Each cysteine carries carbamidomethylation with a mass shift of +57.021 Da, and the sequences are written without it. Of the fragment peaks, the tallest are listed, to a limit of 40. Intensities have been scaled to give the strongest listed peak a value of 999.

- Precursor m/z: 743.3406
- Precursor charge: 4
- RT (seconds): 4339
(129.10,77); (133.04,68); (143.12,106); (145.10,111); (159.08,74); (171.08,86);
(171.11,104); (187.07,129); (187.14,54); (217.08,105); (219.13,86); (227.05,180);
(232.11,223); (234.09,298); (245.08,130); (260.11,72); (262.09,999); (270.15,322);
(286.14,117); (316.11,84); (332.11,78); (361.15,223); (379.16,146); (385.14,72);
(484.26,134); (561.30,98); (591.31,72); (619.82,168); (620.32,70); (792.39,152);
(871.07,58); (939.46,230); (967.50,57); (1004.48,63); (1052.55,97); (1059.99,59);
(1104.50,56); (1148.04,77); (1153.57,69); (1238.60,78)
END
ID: TCVADESAENCDKSLHTLFGDKLCTV
Reliability: high, 90%
Molecular formula: C122H196N34O46S3; Theoretical neutral mass: 2969.3205 Da; Cleavages seen: 9 of 25; Protein's organism: Homo sapiens; Residues the ladder does not order: T1-C2, A4-E6, S7-E9, N10-T17, G20-L23, T25-V26
Peak labels: 133.04: imm. C(cam), 143.12: VA-CO internal, 159.08: SA internal, 171.11: VA internal, 187.07: AD internal, 217.08: ES internal, 219.13: y(2), 232.11: CV-CO internal, 234.09: a(2), 245.08: DE internal, 260.11: CV internal, 262.09: b(2), 286.14: VAD internal, 316.11: ADE internal, 332.11: DES internal, 361.15: b(3), 379.16: y(3), 792.39: y(7), 939.46: y(8), 1004.48: y(17)^2+, 1052.55: y(9), 1148.04: y(20)^2+

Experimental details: Sampled organism(s): Homo sapiens. MS2 fragmentation method: HCD.